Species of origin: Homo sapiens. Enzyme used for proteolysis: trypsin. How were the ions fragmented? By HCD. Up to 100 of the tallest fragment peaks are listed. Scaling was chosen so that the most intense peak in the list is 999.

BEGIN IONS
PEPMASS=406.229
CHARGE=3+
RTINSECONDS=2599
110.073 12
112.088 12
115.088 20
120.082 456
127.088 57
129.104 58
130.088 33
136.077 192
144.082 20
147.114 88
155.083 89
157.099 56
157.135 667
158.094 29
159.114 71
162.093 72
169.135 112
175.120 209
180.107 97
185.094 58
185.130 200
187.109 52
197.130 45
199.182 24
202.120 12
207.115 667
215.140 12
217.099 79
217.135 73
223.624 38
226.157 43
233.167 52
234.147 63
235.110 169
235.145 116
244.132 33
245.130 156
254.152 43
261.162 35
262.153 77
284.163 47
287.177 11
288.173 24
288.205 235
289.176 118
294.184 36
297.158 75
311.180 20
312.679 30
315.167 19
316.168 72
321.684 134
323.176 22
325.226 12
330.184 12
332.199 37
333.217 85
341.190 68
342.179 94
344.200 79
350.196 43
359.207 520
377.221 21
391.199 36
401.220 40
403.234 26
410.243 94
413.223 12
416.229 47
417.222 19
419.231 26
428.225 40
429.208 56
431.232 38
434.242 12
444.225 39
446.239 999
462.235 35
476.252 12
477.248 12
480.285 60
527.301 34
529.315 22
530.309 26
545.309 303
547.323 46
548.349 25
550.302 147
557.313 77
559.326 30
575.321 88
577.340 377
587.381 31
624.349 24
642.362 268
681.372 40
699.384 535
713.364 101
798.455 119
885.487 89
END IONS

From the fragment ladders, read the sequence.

From precursor m/z 406.229 and charge 3+, the neutral mass comes to 1215.665 Da.

y ions in order from the C-terminus, measured from water plus a proton (19.018):
y1 175.120: +156.102 = R
y2 262.153: +87.033 = S
y3 359.207: +97.054 = P
y4 446.239: +87.032 = S
y5 545.309: +99.070 = V
y6 642.362: +97.053 = P
y7 699.384: +57.022 = G
y8 798.455: +99.071 = V
y9 885.487: +87.032 = S
What remains between the final y ion and the whole peptide (MH+)? 331.19 = an unread stretch

The b ladder begins at 1.007 (a proton) and is read from the N-terminus:
b2 185.130: +184.123 = a gap, perhaps A + L/I
b3 332.199: +147.069 = F
b4 419.231: +87.032 = S
b 575.321: +156.090 = a gap, perhaps R, or G + V

Sequence with mass gaps: (184.123 Da)FSVGPVSPSR.

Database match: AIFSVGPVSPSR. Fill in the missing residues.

- AI: calculated 184.121, observed 184.123
Its calculated mass is 1215.661 Da, and the precursor gives 1215.665.

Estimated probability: 0.99
Marked peaks: {"y1": 175.120, "y2": 262.153, "y3": 359.207, "y3(2+)": 180.107, "y4": 446.239, "y4(2+)": 223.624, "y5": 545.309, "y6": 642.362, "y6(2+)": 321.684, "y7": 699.384, "y7(2+)": 350.196, "y8": 798.455, "y9": 885.487, "b2": 185.130, "b3": 332.199, "b4": 419.231, "b6": 575.321, "y1-NH3": 158.094, "y3-NH3": 342.179, "y4-H2O": 428.225, "y4-NH3": 429.208, "y5-H2O": 527.301, "y6-H2O": 624.349, "y6-H2O(2+)": 312.679, "y7-H2O": 681.372, "y9-H2O(2+)": 434.242, "b4-H2O": 401.220, "b6-H2O": 557.313, "a2": 157.135, "internal-GP-CO": 127.088, "internal-VG-CO": 129.104, "internal-GP": 155.083, "internal-VG": 157.099, "internal-SV-CO": 159.114, "internal-PV-CO": 169.135, "internal-SP": 185.094, "internal-SV": 187.109, "internal-PV": 197.130, "internal-FS-CO": 207.115, "internal-FS-H2O": 217.099, "internal-IF-CO": 233.167, "internal-FS": 235.110, "internal-SVG": 244.132, "internal-VGP": 254.152, "internal-IF": 261.162, "internal-PVS": 284.163, "internal-FSVG": 391.199, "Imm-R-NH3": 112.088, "Imm-F": 120.082}